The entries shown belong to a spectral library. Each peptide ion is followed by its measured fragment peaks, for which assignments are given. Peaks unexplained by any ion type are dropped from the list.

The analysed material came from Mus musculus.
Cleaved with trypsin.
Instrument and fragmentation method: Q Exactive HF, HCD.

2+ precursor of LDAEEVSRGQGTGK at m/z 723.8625
129.102 / 2548 (y1-H2O)
130.086 / 542 (y1-NH3)
147.113 / 1660 (y1)
173.093 / 451 (int(AE-CO))
186.123 / 391 (y2-H2O)
201.087 / 1426 (int(AE))
201.124 / 1748 (a2)
204.135 / 2490 (y2)
229.118 / 3072 (b2)
300.157 / 1806 (b3)
305.183 / 514 (y3)
316.115 / 1422 (int(DAE))
362.203 / 1719 (y4)
401.205 / 347 (a4)
429.201 / 631 (b4)
509.767 / 672 (y10^2)
547.282 / 678 (y6)
558.244 / 1153 (b5)
574.292 / 693 (y11^2)
600.805 / 583 (y12-H2O^2)
609.808 / 10000 (y12^2)
658.807 / 365 (y13-NH3^2)
667.321 / 3774 (y13^2)
714.859 / 3105 (p-H2O^2)
773.397 / 424 (y8-NH3)
790.417 / 3888 (y8)
872.466 / 335 (y9-NH3)
1001.498 / 602 (y10-NH3)
1018.531 / 2385 (y10)
1085.512 / 1480 (b10)
1147.572 / 1440 (y11)
1218.596 / 1203 (y12)
1243.594 / 573 (b12)
1300.599 / 1249 (b13)
Certainty: firm

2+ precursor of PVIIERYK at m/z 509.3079
102.055 / 776 (imm E)
129.102 / 2161 (y1-H2O)
130.086 / 1433 (y1-NH3)
136.076 / 1460 (imm Y)
147.113 / 1879 (y1)
169.134 / 9854 (a2)
185.165 / 1105 (int(VI-CO))
197.129 / 6499 (b2)
213.160 / 369 (int(VI))
310.212 / 1079 (b3)
411.251 / 519 (y6^2)
460.784 / 358 (y7^2)
466.279 / 555 (y3)
512.318 / 250 (int(IIER))
595.321 / 1437 (y4)
691.382 / 273 (y5-NH3)
708.405 / 4539 (y5)
803.476 / 235 (y6-H2O)
804.455 / 1040 (y6-NH3)
821.488 / 10000 (y6)
920.558 / 2849 (y7)
Certainty: firm